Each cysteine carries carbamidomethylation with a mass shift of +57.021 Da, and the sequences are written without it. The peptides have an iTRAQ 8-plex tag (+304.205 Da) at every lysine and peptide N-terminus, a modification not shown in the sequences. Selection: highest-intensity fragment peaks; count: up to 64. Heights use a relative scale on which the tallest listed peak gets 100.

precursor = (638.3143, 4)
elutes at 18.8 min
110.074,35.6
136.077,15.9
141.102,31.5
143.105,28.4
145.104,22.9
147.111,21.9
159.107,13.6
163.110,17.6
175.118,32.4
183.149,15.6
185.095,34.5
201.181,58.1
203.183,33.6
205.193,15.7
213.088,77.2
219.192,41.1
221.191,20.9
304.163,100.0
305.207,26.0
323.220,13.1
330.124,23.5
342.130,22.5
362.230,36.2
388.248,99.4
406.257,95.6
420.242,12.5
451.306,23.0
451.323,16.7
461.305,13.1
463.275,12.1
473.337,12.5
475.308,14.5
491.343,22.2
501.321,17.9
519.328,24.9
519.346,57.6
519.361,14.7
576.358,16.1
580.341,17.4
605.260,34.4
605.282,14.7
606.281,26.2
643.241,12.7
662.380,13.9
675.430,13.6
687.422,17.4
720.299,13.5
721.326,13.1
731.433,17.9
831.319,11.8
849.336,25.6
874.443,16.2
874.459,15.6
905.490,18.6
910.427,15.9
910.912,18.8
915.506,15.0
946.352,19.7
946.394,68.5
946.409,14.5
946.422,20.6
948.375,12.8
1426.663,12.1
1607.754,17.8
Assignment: TIPDPDDNKPEDWDER, 0.99
Modifications: only the fixed ones
Calculated monoisotopic mass: 2549.2495 Da
Measured neutral mass: 2549.228 Da
Matched peaks:
110.074,35.6 [n/a]
136.077,15.9 [n/a]
141.102,31.5 [n/a]
143.105,28.4 [n/a]
145.104,22.9 [n/a]
147.111,21.9 [n/a]
159.107,13.6 [n/a]
163.110,17.6 [n/a]
175.118,32.4 [y1+]
183.149,15.6 [n/a]
185.095,34.5 [n/a]
201.181,58.1 [n/a]
203.183,33.6 [n/a]
205.193,15.7 [n/a]
213.088,77.2 [n/a]
219.192,41.1 [n/a]
221.191,20.9 [n/a]
304.163,100.0 [y2+]
305.207,26.0 [n/a]
323.220,13.1 [n/a]
330.124,23.5 [n/a]
342.130,22.5 [PED internal]
362.230,36.2 [n/a]
388.248,99.4 [n/a]
406.257,95.6 [b1+]
420.242,12.5 [n/a]
451.306,23.0 [n/a]
451.323,16.7 [n/a]
461.305,13.1 [n/a]
463.275,12.1 [n/a]
473.337,12.5 [n/a]
475.308,14.5 [n/a]
491.343,22.2 [a2+]
501.321,17.9 [n/a]
519.328,24.9 [n/a]
519.346,57.6 [b2+]
519.361,14.7 [n/a]
576.358,16.1 [n/a]
580.341,17.4 [n/a]
605.260,34.4 [y4+]
605.282,14.7 [n/a]
606.281,26.2 [n/a]
643.241,12.7 [PEDWD internal]
662.380,13.9 [DNK internal]
675.430,13.6 [n/a]
687.422,17.4 [n/a]
720.299,13.5 [y5+]
721.326,13.1 [n/a]
731.433,17.9 [b4+]
831.319,11.8 [y6-H2O+]
849.336,25.6 [y6+]
874.443,16.2 [n/a]
874.459,15.6 [PDDNK internal]
905.490,18.6 [n/a]
910.427,15.9 [y12++]
910.912,18.8 [n/a]
915.506,15.0 [n/a]
946.352,19.7 [n/a]
946.394,68.5 [y7+]
946.409,14.5 [n/a]
946.422,20.6 [n/a]
948.375,12.8 [n/a]
1426.663,12.1 [n/a]
1607.754,17.8 [y10+]

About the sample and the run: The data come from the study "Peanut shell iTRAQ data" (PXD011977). In terms of species, the sample is from Arachis hypogaea. Recorded for this sample: run type: fraction series; material: shell; extract: high-pH reversed-phase peptide fraction; itraq channels: mixed treatment conditions. Digestion enzyme: trypsin. Acquisition was done on TripleTOF 5600.